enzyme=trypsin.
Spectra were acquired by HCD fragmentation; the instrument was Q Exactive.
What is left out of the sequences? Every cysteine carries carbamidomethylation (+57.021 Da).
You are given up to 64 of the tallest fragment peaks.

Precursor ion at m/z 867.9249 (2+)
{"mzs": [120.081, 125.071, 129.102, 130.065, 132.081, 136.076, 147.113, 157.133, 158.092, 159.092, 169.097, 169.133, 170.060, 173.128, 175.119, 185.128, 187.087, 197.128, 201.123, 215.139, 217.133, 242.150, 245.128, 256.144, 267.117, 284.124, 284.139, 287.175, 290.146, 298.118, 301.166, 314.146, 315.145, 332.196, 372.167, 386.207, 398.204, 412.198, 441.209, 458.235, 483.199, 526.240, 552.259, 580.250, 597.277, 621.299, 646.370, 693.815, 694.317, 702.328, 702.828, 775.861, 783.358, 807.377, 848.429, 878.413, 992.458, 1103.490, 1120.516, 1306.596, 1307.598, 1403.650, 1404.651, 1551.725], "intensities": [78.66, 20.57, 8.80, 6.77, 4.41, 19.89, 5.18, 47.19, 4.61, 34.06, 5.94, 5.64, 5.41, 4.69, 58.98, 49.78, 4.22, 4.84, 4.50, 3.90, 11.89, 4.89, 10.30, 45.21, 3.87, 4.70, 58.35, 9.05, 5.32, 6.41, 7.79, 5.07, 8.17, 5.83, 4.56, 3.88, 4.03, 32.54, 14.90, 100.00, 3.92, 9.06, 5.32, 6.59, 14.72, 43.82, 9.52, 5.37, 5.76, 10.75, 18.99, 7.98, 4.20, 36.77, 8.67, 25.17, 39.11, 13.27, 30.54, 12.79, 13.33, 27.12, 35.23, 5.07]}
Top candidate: AIFPWQNAWYPADR
Estimated confidence: 99%
Elemental formula: C84H111N21O20 | Theoretical neutral mass: 1733.8314 Da | Cleavages seen: 11 of 13 | Measured neutral mass: 1733.835 Da | Order taken from the database: A1-I2, P11-A12
Ions assigned:
| m/z | ion |
|---|---|
| 120.081 | Imm-F |
| 136.076 | Imm-Y |
| 157.133 | a2 |
| 158.092 | y1-NH3 |
| 159.092 | Imm-W |
| 169.097 | PA internal |
| 175.119 | y1 |
| 185.128 | b2 |
| 217.133 | FP-CO internal |
| 245.128 | FP internal |
| 256.144 | PW-CO internal |
| 284.124 | PAD internal |
| 284.139 | PW internal |
| 290.146 | y2 |
| 314.146 | QNA internal |
| 315.145 | WQ internal |
| 332.196 | b3 |
| 372.167 | NAW internal |
| 412.198 | PWQ internal |
| 441.209 | y4-NH3 |
| 458.235 | y4 |
| 526.240 | PWQN internal |
| 597.277 | PWQNA internal |
| 621.299 | y5 |
| 693.815 | y11-NH3++ |
| 694.317 | y11-NH3++ M+1 |
| 702.328 | y11++ |
| 775.861 | y12++ |
| 783.358 | PWQNAW internal |
| 807.377 | y6 |
| 878.413 | y7 |
| 992.458 | y8 |
| 1103.490 | y9-NH3 |
| 1120.516 | y9 |
| 1306.596 | y10 |
| 1307.598 | y10 M+1 |
| 1403.650 | y11 |
| 1404.651 | y11 M+1 |